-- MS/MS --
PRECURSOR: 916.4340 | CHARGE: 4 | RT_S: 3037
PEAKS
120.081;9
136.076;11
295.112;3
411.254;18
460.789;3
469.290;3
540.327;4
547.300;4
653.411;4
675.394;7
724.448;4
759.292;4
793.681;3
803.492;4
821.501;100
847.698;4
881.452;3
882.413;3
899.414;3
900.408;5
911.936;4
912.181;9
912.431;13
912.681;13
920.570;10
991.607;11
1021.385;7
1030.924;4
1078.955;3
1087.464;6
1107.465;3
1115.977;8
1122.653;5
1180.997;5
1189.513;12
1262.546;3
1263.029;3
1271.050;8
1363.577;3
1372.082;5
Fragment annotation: {"469.290": "y4", "540.327": "y5", "653.411": "y6", "724.448": "y7", "821.501": "y8", "411.254": "y8(2+)", "920.570": "y9", "460.789": "y9(2+)", "991.607": "y10", "1122.653": "y11", "881.452": "y24(3+)", "759.292": "b6", "1021.385": "b8", "1030.924": "b17(2+)", "1087.464": "b18(2+)", "1115.977": "b19(2+)", "1189.513": "b20(2+)", "1271.050": "b21(2+)", "847.698": "b21(3+)", "1372.082": "b23(2+)", "1078.955": "b18-NH3(2+)", "1107.465": "b19-NH3(2+)", "1180.997": "b20-NH3(2+)", "1363.577": "b23-NH3(2+)", "911.936": "p-H2O(4+)", "912.181": "p-NH3(4+)", "295.112": "internal YM", "547.300": "internal PALAGH", "120.081": "immonium F", "136.076": "immonium Y", "912.431": "p-NH3(4+) M+1", "912.681": "p-NH3(4+) M+2"}
Assignment: QDREDDFDWNPADRDNAIGFYMAVPALAGHKK - fairly confident
PTMs: none
Calculated monoisotopic mass: 3661.7008 Da
Mass error: +1.7 ppm
Share of listed intensity explained: 91%
Bonds covered: 14 of 31
Protein match: Epidermal growth factor-like protein 6 (EGFL6, Q8IUX8)
Position in protein: 413-444
Organism: Homo sapiens
Stretches of unproven order: Q1-D6, F7-D8, W9-A17, G29-K32

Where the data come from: The sample was obtained from Homo sapiens. Protein digestion was performed with trypsin. MS/MS fragmentation: HCD.